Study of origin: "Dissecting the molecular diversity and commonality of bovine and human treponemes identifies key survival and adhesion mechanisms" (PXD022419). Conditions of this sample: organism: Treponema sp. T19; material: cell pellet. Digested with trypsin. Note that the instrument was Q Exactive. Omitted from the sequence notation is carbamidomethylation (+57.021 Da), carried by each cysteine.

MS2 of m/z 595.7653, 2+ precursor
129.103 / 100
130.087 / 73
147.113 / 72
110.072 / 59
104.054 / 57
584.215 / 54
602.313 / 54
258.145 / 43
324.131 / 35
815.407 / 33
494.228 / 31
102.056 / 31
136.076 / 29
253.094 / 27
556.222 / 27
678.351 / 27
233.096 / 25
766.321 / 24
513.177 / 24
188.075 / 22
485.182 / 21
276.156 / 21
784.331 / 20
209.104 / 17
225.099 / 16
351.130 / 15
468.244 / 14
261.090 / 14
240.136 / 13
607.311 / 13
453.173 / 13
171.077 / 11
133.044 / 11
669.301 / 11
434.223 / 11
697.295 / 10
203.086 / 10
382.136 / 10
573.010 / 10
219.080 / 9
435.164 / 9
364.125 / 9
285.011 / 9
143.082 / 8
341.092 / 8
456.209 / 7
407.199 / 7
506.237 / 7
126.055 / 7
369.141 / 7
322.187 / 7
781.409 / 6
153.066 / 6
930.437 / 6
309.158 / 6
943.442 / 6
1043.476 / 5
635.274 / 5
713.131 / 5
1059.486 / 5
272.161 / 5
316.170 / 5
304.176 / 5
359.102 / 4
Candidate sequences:
1. MEDHAISMEK (0.99)
Modifications: none; Elemental formula: C48H79N13O18S2; Calculated monoisotopic mass: 1189.5107 Da; Precursor error: +4.5 ppm; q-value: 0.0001; Order not fixed by the main ion series: none
Peak identities:
102.06 → immonium E
104.05 → immonium M
110.07 → immonium H
129.10 → y1-H2O
130.09 → y1-NH3
147.11 → y1
209.10 → int(HA)
219.08 → int(SM)
225.10 → int(DH-CO)
233.10 → a2
253.09 → int(DH)
258.15 → y2-H2O
261.09 → b2
272.16 → int(AIS)
276.16 → y2
322.19 → int(HAI)
324.13 → int(DHA)
364.13 → int(EDH-H2O)
382.14 → int(EDH)
407.20 → y3
453.17 → int(EDHA)
485.18 → a4
494.23 → y4
513.18 → b4
556.22 → a5
584.22 → b5
607.31 → y5
669.30 → a6
678.35 → y6
697.30 → b6
766.32 → b7-H2O
784.33 → b7
815.41 → y7
930.44 → y8
1059.49 → y9